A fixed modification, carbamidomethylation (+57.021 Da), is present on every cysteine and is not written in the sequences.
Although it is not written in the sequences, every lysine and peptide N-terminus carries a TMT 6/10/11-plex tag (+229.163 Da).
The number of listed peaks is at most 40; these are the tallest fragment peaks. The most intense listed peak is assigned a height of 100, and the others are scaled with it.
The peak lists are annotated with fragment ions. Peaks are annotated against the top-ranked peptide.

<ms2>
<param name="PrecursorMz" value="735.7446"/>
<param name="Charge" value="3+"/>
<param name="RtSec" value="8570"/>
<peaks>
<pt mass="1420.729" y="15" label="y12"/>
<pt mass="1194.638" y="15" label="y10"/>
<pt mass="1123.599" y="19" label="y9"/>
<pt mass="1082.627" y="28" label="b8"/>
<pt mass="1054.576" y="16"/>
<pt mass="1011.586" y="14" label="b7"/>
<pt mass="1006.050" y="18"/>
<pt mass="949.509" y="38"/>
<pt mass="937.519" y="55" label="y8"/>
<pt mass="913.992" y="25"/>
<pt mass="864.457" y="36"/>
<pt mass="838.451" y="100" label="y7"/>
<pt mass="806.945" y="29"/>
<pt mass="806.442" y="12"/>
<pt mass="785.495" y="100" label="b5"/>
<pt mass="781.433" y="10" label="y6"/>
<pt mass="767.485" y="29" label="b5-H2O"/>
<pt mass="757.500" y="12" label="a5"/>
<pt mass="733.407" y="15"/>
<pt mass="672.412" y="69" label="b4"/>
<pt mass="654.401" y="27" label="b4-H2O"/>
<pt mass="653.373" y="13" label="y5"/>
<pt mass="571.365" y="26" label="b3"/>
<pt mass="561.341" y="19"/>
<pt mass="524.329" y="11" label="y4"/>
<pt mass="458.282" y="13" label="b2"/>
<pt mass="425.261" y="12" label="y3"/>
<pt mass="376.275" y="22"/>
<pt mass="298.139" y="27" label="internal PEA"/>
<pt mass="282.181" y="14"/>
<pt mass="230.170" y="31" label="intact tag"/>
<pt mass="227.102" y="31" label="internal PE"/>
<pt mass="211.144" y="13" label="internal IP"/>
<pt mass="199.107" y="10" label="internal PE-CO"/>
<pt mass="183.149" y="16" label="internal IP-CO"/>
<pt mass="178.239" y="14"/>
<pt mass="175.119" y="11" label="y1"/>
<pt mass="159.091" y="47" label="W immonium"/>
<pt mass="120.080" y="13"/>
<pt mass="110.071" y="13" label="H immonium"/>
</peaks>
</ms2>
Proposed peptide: VELTIPEAWVGQEVHLR
How sure: near certain, 99%
Lower-ranked matches: -
PTMs: only the fixed ones | Elemental formula: C98[13C]4H162N25[15N]O28 | Share of listed intensity explained: 74% | Bond coverage: 13 of 16 | Taxon: Felis catus | Neutral mass: 2204.212 Da | Residues the ladder does not order: V1-E2, P6-E7, H15-L16

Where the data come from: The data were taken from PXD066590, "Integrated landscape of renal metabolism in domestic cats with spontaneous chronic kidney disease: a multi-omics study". Material from Felis catus was analysed. The digesting enzyme was trypsin. The data come from Orbitrap Fusion Lumos.